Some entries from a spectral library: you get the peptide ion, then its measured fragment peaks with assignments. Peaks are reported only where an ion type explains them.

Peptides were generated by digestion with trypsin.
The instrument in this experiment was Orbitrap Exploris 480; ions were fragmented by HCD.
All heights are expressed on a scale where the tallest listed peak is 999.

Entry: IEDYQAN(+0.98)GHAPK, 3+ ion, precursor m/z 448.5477
101.071: 312 (immonium Q);
110.072: 453 (immonium H);
129.103: 741 (y(1)-H2O);
130.087: 346 (y(1)-NH3);
136.077: 696 (immonium Y);
147.114: 575 (y(1));
215.141: 645 (a(2));
243.134: 347 (b(2));
244.166: 754 (y(2));
245.078: 201 (int ED);
292.130: 201 (int YQ);
315.203: 184 (y(3));
381.152: 260 (int AN(+0.98)GH);
403.697: 359 (y(8)-NH3++);
509.286: 217 (y(5));
551.256: 270 (y(10)++);
624.316: 387 (y(6));
695.349: 999 (y(7));
806.386: 315 (y(8)-NH3);
823.412: 185 (y(8))
How sure: firm, 99%

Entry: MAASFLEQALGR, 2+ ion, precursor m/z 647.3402
101.071: 125 (immonium Q);
104.054: 412 (immonium M);
120.082: 410 (immonium F);
175.091: 554 (a(2));
175.121: 138 (y(1));
203.086: 675 (b(2));
232.141: 250 (y(2));
274.123: 412 (b(3));
416.265: 161 (y(4));
544.323: 385 (y(5));
673.366: 999 (y(6));
786.450: 893 (y(7));
933.521: 636 (y(8));
1020.556: 710 (y(9));
1091.591: 651 (y(10));
1162.631: 207 (y(11))
How sure: firm, 99%

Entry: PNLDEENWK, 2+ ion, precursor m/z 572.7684
129.102: 264 (y(1)-H2O);
147.113: 222 (y(1));
159.092: 236 (immonium W);
184.108: 180 (a(2));
212.103: 999 (b(2));
228.135: 365 (int NL);
325.188: 169 (b(3));
333.192: 228 (y(2));
423.188: 153 (b(4)-NH3);
440.216: 113 (b(4));
447.236: 209 (y(3));
564.256: 234 (prec-NH3++);
576.281: 169 (y(4));
705.322: 349 (y(5));
820.348: 654 (y(6));
933.432: 662 (y(7));
1030.454: 200 (y(8)-NH3);
1047.475: 779 (y(8))
How sure: firm, 99%

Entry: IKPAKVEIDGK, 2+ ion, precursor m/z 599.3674
129.103: 999 (y(1)-H2O);
204.136: 101 (y(2));
242.189: 95 (b(2));
432.250: 58 (y(4));
478.776: 625 (y(9)++);
542.826: 111 (y(10)++);
561.294: 62 (y(5));
660.352: 60 (y(6));
788.453: 78 (y(7));
859.492: 71 (y(8));
938.529: 64 (y(9)-H2O);
956.548: 914 (y(9))
How sure: firm, 99%

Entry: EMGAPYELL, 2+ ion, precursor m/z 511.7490
102.055: 224 (a(1));
132.102: 672 (y(1));
136.076: 147 (immonium Y);
215.140: 40 (int EL-CO);
233.097: 80 (a(2));
233.129: 339 (int PY-CO);
243.081: 110 (b(2)-H2O);
243.135: 50 (int EL);
245.186: 355 (y(2));
261.124: 307 (int PY);
293.115: 52 (int YE);
300.102: 136 (b(3)-H2O);
318.113: 60 (b(3));
361.156: 40 (a(4));
371.139: 135 (b(4)-H2O);
389.145: 121 (b(4));
390.166: 999 (int PYE);
486.202: 121 (b(5));
503.250: 203 (int PYEL);
621.271: 49 (a(6));
634.345: 66 (y(5));
649.264: 204 (b(6));
750.314: 121 (a(7));
760.301: 57 (b(7)-H2O);
778.311: 249 (b(7))
How sure: firm, 99%